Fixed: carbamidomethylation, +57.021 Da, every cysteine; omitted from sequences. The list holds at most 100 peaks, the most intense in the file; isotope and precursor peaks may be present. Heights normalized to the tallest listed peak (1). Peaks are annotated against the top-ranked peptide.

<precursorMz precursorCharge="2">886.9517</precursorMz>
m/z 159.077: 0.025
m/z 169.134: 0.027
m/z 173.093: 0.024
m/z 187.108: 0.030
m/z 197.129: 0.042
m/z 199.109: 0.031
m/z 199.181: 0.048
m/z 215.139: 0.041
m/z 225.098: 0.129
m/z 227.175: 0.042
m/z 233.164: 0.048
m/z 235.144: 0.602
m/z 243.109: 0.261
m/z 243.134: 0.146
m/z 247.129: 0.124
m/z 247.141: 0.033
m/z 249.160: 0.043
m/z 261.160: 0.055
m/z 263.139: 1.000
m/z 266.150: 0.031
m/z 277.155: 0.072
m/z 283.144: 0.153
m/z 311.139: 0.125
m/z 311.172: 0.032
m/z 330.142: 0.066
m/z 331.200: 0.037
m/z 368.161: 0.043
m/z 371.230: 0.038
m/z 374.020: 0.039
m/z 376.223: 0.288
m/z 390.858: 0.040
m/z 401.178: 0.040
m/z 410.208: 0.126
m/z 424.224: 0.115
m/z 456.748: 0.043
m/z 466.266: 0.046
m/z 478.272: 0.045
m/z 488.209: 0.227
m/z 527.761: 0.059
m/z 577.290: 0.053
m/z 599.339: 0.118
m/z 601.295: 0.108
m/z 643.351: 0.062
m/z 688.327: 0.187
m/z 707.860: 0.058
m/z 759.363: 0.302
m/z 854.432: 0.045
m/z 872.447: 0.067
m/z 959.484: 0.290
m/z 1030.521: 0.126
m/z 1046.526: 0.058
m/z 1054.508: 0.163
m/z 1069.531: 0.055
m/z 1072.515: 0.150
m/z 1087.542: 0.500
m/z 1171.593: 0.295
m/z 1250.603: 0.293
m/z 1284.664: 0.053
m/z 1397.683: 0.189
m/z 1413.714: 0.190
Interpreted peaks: 243.109: y2 | 330.142: y3 | 401.178: y4 | 488.209: y5 | 601.295: y6 | 688.327: y7 | 759.363: y8 | 872.447: y9 | 959.484: y10 | 1030.521: y11 | 1087.542: y12 | 1250.603: y13 | 1397.683: y14 | 263.139: b2 | 376.223: b3 | 225.098: y2-H2O | 854.432: y9-H2O | 1069.531: y12-H2O | 235.144: a2 | 159.077: internal AS | 233.164: internal IF-CO | 249.160: internal YI-CO | 261.160: internal IF | 277.155: internal YI | 283.144: internal FY-CO | 311.139: internal FY | 368.161: internal FYG | 424.224: internal YIF
Proposed peptide: VYIFYGASIASLSASHS
ID confidence: 99%
Mods: none
Theoretical neutral mass: 1771.8781 Da
Error: +6.1 ppm
Intensity explained: 70%
Bonds covered: 14 of 16
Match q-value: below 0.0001
Precursor neutral mass: 1771.889 Da
Residues whose order the peaks leave open: V1-Y2, H16-S17

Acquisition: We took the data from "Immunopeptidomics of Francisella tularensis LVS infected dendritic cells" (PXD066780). No digest: the peptides were measured without adding a protease. Mass spectrometer: Q Exactive.